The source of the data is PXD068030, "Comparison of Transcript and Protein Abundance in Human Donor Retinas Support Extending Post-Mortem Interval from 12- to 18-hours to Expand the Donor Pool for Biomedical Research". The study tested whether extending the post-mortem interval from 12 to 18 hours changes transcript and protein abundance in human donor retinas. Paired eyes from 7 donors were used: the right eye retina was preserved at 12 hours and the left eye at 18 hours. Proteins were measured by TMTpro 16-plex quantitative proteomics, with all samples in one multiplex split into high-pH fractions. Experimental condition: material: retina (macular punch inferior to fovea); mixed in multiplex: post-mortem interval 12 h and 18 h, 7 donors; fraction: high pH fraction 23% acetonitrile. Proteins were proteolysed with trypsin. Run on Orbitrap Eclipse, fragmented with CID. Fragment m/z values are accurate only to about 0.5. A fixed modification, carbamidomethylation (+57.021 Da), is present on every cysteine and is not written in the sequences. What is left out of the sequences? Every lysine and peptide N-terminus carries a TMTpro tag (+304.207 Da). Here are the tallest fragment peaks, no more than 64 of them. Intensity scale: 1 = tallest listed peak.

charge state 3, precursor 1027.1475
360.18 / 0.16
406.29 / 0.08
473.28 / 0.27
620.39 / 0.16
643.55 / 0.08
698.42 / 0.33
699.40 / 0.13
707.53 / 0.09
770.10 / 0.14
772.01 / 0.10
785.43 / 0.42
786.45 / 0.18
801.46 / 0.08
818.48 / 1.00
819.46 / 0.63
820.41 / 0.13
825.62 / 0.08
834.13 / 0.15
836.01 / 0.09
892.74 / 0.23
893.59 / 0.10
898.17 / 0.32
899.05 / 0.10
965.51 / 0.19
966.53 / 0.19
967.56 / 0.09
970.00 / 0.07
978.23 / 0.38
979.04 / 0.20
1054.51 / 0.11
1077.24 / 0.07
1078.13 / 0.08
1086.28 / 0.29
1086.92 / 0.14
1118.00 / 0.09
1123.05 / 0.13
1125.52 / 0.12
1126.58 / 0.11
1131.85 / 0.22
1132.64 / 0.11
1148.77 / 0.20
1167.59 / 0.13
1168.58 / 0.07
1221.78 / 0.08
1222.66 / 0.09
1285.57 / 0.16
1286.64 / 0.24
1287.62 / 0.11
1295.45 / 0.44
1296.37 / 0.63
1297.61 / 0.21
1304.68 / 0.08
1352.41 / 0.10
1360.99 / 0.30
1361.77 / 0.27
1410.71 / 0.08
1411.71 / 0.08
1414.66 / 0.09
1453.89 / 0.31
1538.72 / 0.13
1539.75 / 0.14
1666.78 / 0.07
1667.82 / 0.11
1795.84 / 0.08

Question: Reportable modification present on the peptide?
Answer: No, none.

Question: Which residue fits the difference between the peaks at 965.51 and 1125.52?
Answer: Between the peaks lies a gap of 160.01, matching cysteine (C) with carbamidomethylation, for which the residue mass is 160.03.

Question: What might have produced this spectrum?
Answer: TYESPGDLENQQQCCFPTFLNAR - very strong, 99%

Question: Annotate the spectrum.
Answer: y3 (360.18), b1 (406.29), y4 (473.28), y5 (620.39), y10++ (643.55), b3 (698.42), b3 iso1 (699.40), y11++ (707.53), b11++ (770.10), b4 (785.43), b4 iso1 (786.45), y7-NH3 (801.46), y7 (818.48), y7 iso1 (819.46), b12++ (834.13), y14++ (892.74), b13++ (898.17), y8 (965.51), b14++ (978.23), b7 (1054.51), y9 (1125.52), b16++ (1131.85), b8 (1167.59), b8 iso1 (1168.58), b18-H2O++ (1221.78), y10 (1285.57), b19-H2O++ (1295.45), b20++ (1360.99), b10 (1410.71), b10 iso1 (1411.71), b11 (1538.72), b11 iso1 (1539.75), b12 (1666.78)

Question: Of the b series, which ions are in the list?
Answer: b1, b3, b4, b7, b8, b10, b11, b12, b13, b14, b16 and b20.

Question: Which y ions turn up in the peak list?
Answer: y3, y4, y5, y7, y8, y9, y10, y11 and y14.

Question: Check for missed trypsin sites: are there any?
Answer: Missed sites: 0.